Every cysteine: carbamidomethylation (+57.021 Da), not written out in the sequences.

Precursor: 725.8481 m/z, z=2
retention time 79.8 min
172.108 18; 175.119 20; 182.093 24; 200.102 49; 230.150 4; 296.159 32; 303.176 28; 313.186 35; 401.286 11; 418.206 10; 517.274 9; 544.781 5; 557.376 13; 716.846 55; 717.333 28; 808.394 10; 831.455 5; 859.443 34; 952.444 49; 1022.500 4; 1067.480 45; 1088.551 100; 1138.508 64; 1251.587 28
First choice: QAIADGSYQVDAGR
Match probability: 99%
PTMs: none
Theoretical neutral mass: 1449.6848 Da
Intensity explained: 74%
Cleavages seen: 9 of 13
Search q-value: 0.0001
From protein: Negative regulator of flagellin synthesis (flgM, Q88EQ8)
Organism: Pseudomonas putida
Order not shown by the fragments: Q1-A2, G6-S7, Y8-Q9, A12-G13
Peak labels: 172.108 (a2+), 175.119 (y1+), 182.093 (b2-H2O+), 200.102 (b2+), 296.159 (b3-NH3+), 303.176 (y3+), 313.186 (b3+), 418.206 (y4+), 517.274 (y5+), 716.846 (precursor-H2O++), 717.333 (precursor-NH3++), 808.394 (y7+), 952.444 (y9+), 1067.480 (y10+), 1138.508 (y11+), 1251.587 (y12+)

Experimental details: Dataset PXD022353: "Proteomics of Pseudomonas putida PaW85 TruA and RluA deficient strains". The sample comes from Pseudomonas putida KT2440. The sample: strain: PaW85 (KT2440 isogenic); material: whole cells; genotype: truA deletion; medium: M9 glucose + casamino acids; time: mid-log phase. The digestion used trypsin. MS instrument: LTQ Orbitrap XL.